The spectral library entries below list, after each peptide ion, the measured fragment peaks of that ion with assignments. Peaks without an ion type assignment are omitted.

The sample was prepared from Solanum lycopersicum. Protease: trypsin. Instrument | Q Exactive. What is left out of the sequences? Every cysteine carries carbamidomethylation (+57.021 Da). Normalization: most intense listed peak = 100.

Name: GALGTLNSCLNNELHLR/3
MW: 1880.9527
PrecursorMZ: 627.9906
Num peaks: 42
110.072 12 immonium H
129.066 24 b2+
133.043 7 immonium C(cam)
143.117 7 internal LG-CO
157.134 26 internal AL-CO
159.078 6 internal GT
171.113 11 internal LG
175.119 67 y1+
185.129 9 internal AL
187.144 30 internal TL-CO
197.128 28 internal TL-H2O
200.139 21 internal LN-CO
202.082 6 internal NS
215.139 10 internal TL
228.134 30 internal LN
242.151 9 b3+
248.071 10 internal SC
254.151 31 internal LGT-H2O
272.161 12 internal LGT
288.203 38 y2+
315.168 6 internal LNS
362.113 11 internal NSC
382.209 8 b5-H2O+
425.262 70 y3+
538.342 47 y4+
584.795 9 y9++
585.301 10 y15+++
667.386 24 y5+
676.827 21 y11-NH3++
685.339 12 y11++
741.878 9 y12++
781.439 46 y6+
812.401 18 y14-NH3++
878.448 10 y7-NH3+
895.473 100 y7+
1008.557 54 y8+
1151.549 8 y9-NH3+
1168.585 39 y9+
1238.611 10 y10-NH3+
1255.621 56 y10+
1369.668 21 y11+
1370.672 24 y11+ isotope
ID confidence: 0.99